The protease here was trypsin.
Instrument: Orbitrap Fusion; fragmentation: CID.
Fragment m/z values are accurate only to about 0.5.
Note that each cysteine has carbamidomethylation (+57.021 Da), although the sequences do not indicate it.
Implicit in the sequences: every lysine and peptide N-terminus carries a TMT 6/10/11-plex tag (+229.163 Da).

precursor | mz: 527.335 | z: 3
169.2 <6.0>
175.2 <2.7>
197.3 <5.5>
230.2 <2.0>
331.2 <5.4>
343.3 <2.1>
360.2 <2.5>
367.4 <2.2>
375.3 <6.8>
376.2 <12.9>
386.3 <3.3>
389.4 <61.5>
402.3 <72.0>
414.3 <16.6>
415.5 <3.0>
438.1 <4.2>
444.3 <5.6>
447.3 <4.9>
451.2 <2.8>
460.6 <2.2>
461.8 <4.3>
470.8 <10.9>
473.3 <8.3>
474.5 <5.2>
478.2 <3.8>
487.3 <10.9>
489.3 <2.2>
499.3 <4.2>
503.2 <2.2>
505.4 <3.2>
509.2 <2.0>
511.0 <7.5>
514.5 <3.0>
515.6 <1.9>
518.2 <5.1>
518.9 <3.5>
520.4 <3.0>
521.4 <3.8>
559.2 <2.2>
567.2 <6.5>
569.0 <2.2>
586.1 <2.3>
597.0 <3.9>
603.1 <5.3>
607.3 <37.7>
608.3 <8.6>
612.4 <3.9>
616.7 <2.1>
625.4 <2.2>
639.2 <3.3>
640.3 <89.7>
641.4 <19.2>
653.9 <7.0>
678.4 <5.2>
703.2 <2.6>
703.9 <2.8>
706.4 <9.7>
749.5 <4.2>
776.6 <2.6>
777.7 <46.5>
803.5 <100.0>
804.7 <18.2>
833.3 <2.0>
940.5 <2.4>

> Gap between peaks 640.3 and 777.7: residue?
The two peaks differ by 137.4; this matches histidine (H), residue mass 137.1.

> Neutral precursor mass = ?
That works out to 1578.983 Da: (m/z − 1.00728) × 3.

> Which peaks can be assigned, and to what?
y1+ +R (175.2); y3+ +GV (331.2); y4+ +L (444.3); y5+ +Y (607.3); y6+ +V (706.4); y7+ +P (803.5); y7++ (402.3); y8+ +H (940.5); y8++ (470.8); b1+ +L (343.3); b2+ +A (414.3); b4+ +IL (640.3); b5+ +H (777.7); b5++ (389.4); b7++ +PV (487.3); b8++ +Y (569.0); b9++ +L (625.4); b10++ +G (653.9); a2+ (386.3); b2+ isotope (415.5); y5+ isotope (608.3); b4+ isotope (641.4); y7+ isotope (804.7)

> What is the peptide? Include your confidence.
LAILHPVYLGVR [99%]

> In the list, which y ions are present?
y1, y3, y4, y5, y6, y7 and y8.

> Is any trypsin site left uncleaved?
Zero missed sites.

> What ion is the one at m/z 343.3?
m/z 343.3: b1+, the first residue (L), charge 1+.